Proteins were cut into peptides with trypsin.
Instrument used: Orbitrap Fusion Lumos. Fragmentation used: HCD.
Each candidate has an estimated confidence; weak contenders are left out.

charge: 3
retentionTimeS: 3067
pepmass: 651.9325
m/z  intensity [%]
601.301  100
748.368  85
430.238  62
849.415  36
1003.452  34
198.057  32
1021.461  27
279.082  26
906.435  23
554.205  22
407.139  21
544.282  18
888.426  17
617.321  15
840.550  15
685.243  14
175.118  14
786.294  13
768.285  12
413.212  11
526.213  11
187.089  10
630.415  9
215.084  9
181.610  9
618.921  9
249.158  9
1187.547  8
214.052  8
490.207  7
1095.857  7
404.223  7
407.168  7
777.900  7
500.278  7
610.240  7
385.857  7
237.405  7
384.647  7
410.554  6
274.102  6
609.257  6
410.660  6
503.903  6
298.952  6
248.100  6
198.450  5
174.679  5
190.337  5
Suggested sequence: M(ox)MQFMTM(ox)DGTFGNPASR
Certainty: 75%
Other contenders: MM(ox)QFMTM(ox)DGTFGNPASR (confidence 20%)
Observed mass: 1952.776 Da
Annotated peaks under the best match: 175.118 = y1; 215.084 = b2-CH4SO; 274.102 = internal-DGT; 279.082 = b2; 407.139 = b3; 413.212 = y4-NH3; 430.238 = y4; 490.207 = b4-CH4SO; 526.213 = a4; 544.282 = y5; 554.205 = b4; 601.301 = y6; 685.243 = b5; 748.368 = y7; 768.285 = b6-H2O; 786.294 = b6; 849.415 = y8; 888.426 = y9-H2O; 906.435 = y9; 1003.452 = y10-H2O; 1021.461 = y10